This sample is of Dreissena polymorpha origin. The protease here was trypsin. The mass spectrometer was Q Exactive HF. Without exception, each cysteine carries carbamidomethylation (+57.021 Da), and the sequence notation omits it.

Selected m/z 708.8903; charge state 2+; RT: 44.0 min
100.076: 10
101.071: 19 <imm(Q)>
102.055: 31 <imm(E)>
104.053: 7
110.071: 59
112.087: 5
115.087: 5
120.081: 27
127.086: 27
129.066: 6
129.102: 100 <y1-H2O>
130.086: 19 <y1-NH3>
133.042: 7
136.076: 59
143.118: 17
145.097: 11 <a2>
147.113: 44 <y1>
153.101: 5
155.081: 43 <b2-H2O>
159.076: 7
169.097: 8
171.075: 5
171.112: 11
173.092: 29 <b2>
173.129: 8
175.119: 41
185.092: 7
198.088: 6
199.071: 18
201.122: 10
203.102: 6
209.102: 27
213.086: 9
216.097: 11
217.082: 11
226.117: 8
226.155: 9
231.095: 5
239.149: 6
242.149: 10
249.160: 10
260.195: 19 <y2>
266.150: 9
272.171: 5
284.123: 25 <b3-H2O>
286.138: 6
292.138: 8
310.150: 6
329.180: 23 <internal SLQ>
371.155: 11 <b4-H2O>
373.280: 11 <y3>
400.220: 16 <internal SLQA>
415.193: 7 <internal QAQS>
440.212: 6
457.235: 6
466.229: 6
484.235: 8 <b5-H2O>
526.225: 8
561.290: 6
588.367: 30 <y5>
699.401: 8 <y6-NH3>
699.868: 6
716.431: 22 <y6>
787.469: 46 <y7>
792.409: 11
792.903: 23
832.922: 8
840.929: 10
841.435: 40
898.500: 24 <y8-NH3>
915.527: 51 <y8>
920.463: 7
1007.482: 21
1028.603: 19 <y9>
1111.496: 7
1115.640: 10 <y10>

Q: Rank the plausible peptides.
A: ATESLQAQSQILK (0.99)